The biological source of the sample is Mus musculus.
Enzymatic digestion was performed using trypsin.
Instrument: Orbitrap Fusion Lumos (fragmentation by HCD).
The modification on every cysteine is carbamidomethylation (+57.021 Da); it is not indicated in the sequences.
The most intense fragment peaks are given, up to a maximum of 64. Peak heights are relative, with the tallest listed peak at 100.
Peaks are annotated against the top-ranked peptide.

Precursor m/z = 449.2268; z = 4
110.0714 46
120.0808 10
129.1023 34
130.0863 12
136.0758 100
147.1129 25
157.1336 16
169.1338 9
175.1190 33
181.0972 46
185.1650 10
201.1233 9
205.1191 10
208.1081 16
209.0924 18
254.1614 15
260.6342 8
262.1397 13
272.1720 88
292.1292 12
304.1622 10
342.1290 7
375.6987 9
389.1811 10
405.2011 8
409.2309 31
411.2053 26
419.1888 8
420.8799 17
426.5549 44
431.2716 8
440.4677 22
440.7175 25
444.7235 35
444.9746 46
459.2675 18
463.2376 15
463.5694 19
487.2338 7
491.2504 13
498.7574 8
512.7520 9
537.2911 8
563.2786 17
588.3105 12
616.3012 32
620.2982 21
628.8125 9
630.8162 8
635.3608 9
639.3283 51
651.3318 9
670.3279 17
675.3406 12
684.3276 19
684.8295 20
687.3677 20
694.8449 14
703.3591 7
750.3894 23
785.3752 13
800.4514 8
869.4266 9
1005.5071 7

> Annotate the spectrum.
y1 +R at 175.1190; y2 +P at 272.1720; y3 +H at 409.2309; y3++ at 205.1191; y4 +Q at 537.2911; y5 +N at 651.3318; y8++ +PFE at 512.7520; y10++ +PR at 639.3283; y10+++ at 426.5549; y11++ +Q at 703.3591; b3 +QPY at 389.1811; y2-H2O at 254.1614; y4-NH3++ at 260.6342; y10-NH3++ at 630.8162; y11-NH3++ at 694.8449; b2-H2O at 208.1081; b2-NH3 at 209.0924; b8-H2O++ at 498.7574; b9-H2O++ at 563.2786; b10-H2O++ at 620.2982; b11-H2O++ at 684.3276; precursor-H2O++++ at 444.7235; precursor-NH3++++ at 444.9746; int YQ at 292.1292; H immonium at 110.0714; F immonium at 120.0808; Y immonium at 136.0758; b11-H2O++ iso1 at 684.8295

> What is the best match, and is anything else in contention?
QPYQPRPFENQHPR
How sure: confident
Other candidates: none found

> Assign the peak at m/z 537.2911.
m/z 537.2911 is due to y4, that is, the last 4 residues (QHPR), charge 1+.